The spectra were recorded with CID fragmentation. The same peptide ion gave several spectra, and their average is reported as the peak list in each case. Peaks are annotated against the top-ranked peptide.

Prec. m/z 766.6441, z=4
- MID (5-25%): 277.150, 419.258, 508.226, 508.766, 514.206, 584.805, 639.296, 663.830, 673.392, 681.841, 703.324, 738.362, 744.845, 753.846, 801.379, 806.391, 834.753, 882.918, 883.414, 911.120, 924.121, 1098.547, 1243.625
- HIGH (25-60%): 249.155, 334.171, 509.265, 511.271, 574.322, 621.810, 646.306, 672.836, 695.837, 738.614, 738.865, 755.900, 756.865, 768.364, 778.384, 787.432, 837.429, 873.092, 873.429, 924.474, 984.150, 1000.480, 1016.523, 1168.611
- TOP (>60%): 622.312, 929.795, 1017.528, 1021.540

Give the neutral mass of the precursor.
3062.547 Da, where the mass equals 4 times (m/z − 1.00728).

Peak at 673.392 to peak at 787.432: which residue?
Taking the difference yields 114.040, in agreement with asparagine (N), residue mass 114.043.

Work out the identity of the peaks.
y6 574.322, y7 +V 673.392, y8 +N 787.432, y10 +PH 1021.540, y10 2+ 511.271, y11 +F 1168.611, y11 2+ 584.805, y15 2+ 755.900, y16 2+ +Y 837.429, y24 3+ 834.753, y25 3+ +D 873.092, y27 3+ +GI 929.795, y28 3+ +Y 984.150, y28 4+ 738.362, b2 +IY 277.150, b3 +G 334.171, b12 2+ 646.306, b13 2+ +V 695.837, b14-H2O 2+ 768.364, b17-H2O 2+ 882.918, b17-NH3 2+ 883.414, a2 249.155, y28 4+ iso1 738.614, y28 4+ iso2 738.865, y25 3+ iso1 873.429

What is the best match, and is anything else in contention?
1. IYGIDAVHGHNNVYGATIFPHNVGLGATR (prob. 99%)